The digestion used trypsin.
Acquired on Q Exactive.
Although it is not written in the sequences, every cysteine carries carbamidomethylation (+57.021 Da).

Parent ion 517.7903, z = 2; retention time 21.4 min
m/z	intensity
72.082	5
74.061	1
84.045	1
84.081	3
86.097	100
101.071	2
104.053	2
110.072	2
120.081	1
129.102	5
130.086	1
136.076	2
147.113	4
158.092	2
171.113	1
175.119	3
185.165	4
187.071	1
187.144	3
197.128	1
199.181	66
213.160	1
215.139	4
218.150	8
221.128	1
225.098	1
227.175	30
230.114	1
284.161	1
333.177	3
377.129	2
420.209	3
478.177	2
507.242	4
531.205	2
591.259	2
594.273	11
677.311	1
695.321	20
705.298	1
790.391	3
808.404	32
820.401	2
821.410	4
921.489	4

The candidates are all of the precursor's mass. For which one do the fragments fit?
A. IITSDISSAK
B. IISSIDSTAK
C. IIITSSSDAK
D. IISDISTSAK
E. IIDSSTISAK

Candidate C: IIITSSSDAK.

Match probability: 99%
Annotated peaks: 74.061 -> imm. T, 84.081 -> imm. K-NH3, 86.097 -> imm. L/I, 129.102 -> y1-H2O, 130.086 -> y1-NH3, 147.113 -> y1, 187.071 -> DA internal, 187.144 -> IT-CO internal, 197.128 -> IT-H2O internal, 199.181 -> a2, 215.139 -> IT internal, 218.150 -> y2, 227.175 -> b2, 333.177 -> y3, 377.129 -> SSSD internal, 420.209 -> y4, 507.242 -> y5, 594.273 -> y6, 677.311 -> y7-H2O, 695.321 -> y7, 790.391 -> y8-H2O, 808.404 -> y8, 921.489 -> y9